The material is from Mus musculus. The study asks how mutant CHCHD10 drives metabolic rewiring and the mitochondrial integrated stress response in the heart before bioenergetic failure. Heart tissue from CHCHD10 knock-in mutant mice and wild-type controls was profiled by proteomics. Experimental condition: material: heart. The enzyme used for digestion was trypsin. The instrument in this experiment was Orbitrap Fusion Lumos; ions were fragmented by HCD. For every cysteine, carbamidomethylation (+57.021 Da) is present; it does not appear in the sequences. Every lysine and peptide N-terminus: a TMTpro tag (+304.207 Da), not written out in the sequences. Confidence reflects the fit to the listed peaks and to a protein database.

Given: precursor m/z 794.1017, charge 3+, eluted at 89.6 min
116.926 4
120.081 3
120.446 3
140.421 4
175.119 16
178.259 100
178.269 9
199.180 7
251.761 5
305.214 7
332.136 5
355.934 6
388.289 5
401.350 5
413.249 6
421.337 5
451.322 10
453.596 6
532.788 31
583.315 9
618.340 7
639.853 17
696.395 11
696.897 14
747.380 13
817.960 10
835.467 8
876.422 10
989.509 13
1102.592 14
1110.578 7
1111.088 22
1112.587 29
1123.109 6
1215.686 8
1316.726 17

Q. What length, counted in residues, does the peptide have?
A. It contains 17 residues.

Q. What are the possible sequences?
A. DRYLPDTLLLEECGLLR
Estimated probability: 0.99

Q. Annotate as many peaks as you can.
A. 175.119 y1; 618.340 y5; 747.380 y6; 876.422 y7; 989.509 y8; 1102.592 y9; 1215.686 y10; 1316.726 y11; 532.788 b6^2; 583.315 b7^2; 639.853 b8^2; 696.395 b9^2; 835.467 b4-NH3; 305.214 whole tag; 696.897 b9^2+i